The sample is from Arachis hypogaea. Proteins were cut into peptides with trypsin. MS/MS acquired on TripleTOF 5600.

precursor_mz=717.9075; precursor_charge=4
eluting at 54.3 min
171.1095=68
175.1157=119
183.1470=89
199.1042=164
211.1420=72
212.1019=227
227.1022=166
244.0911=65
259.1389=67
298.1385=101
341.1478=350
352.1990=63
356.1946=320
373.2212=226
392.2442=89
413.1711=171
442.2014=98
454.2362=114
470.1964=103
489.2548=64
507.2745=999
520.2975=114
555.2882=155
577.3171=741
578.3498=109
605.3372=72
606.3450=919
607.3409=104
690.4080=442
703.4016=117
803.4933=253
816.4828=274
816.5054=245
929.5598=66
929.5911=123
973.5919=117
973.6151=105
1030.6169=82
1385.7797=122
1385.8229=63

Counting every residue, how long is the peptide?
Residues: 24.

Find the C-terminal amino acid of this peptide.
Arginine, written R.

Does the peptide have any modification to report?
Affirmative: an iTRAQ 8-plex tag on the N-terminus.

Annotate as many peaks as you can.
175.1157  y1
373.2212  y3
520.2975  y4
577.3171  y5
690.4080  y6
803.4933  y7
973.5919  y9
1385.7797  y13
392.2442  b1
507.2745  b2
606.3450  b3
703.4016  b4
816.4828  b5
929.5598  b6
1030.6169  b7
259.1389  y2-17
356.1946  y3-17
489.2548  b2-18
578.3498  a3
227.1022  internal-PE
341.1478  internal-PNE
413.1711  internal-PEAD
454.2362  internal-PNEL

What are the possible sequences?
(itraq8)-SDVPIITPNELPEADGLLLGFPTR
Confidence in the match: very high
Competing matches: none close

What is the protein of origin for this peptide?
NAD(P)H dehydrogenase (quinone) (Ahy_A02g005799, A0A445DRP4), residues 59 to 82.

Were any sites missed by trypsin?
Zero missed sites.